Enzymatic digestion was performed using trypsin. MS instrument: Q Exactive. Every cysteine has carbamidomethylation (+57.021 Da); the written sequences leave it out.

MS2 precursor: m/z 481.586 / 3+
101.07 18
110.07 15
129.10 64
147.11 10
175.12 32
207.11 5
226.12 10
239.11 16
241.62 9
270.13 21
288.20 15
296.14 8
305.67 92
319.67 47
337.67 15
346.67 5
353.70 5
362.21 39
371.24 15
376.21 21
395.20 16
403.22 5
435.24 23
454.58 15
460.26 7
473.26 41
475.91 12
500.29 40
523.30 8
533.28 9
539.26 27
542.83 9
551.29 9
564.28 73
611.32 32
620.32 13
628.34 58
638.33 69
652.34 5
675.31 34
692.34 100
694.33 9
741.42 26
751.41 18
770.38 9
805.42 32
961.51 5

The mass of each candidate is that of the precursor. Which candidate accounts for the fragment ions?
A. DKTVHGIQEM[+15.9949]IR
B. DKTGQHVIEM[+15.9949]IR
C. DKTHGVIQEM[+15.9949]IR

Candidate C: DKTHGVIQEM[+15.9949]IR. Compare the matched b and y ions: 12 for A, 4 for B and 16 for C.

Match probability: 99%
Labelled peaks: {"692.34": "y5", "564.28": "y4", "638.33": "b6", "628.34": "y5-CH4SO", "319.67": "b6 2+", "500.29": "y4-CH4SO", "675.31": "y5-NH3", "805.42": "y6", "175.12": "y1", "539.26": "b5", "741.42": "y6-CH4SO", "435.24": "y3", "270.13": "b5 2+", "376.21": "b7 2+", "751.41": "b7", "101.07": "immonium Q", "239.11": "internal TH", "395.20": "internal THGV", "288.20": "y2", "337.67": "y5-H2O 2+", "110.07": "immonium H", "371.24": "y3-CH4SO", "620.32": "b6-H2O", "475.91": "prec-NH3 3+", "226.12": "b2-H2O", "241.62": "b4 2+", "296.14": "internal THG", "460.26": "prec-CH4SO 3+", "346.67": "y5 2+", "403.22": "y6 2+", "961.51": "y8"}